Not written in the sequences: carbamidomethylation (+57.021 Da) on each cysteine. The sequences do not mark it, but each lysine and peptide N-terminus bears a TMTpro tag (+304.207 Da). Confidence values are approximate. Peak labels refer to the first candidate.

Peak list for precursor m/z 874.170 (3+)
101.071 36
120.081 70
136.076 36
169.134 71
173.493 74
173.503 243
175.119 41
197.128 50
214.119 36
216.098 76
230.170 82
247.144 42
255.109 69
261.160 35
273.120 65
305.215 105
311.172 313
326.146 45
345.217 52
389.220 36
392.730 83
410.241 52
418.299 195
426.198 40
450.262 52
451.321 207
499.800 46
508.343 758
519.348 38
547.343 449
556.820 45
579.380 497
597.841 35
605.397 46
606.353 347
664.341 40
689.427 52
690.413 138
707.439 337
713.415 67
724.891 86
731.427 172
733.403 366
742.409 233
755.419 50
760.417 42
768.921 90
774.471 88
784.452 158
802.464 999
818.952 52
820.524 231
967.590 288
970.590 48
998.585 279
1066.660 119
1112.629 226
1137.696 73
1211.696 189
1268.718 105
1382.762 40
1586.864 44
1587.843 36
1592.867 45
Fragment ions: Q immonium 101.071, F immonium 120.081, int(PV-28) 169.134, int(PV) 197.128, int(VN) 214.119, int(NT) 216.098, int(VF) 247.144, int(GNT-18) 255.109, int(FL) 261.160, int(GNT) 273.120, intact tag 305.215, int(PVN) 311.172, int(FLQ) 389.220, int(PVNV) 410.241, b1 418.299, y1 451.321, y2 508.343, a2 519.348, b2 547.343, y3 579.380, y4-18 689.427, y4-17 690.413, y4 707.439, b4-18 713.415, b4 731.427, a5 774.471, b5-18 784.452, b5 802.464, y5 820.524, y6 967.590, a7 970.590, b7 998.585, y7 1066.660, b8 1112.629, y8 1137.696, b9 1211.696, b10 1268.718, b11 1382.762
Peptide call: LEPSAPVNVGNTAVFLQAGK, probability 0.99
PTMs: only the fixed ones | Chemical formula: C106[13C]14H196N26[15N]4O34 | Calculated monoisotopic mass: 2619.4881 Da | Intensity explained: 74% | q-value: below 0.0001 | Source protein: MICAL-like protein 2 (Micall2, Q3TN34) | Residues: 634-653 | Taxon: Mus musculus

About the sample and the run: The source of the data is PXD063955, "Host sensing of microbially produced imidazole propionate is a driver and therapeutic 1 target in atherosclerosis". Material from Mus musculus was analysed. enzyme=trypsin. Tandem mass spectra were obtained on Orbitrap Fusion by means of HCD fragmentation.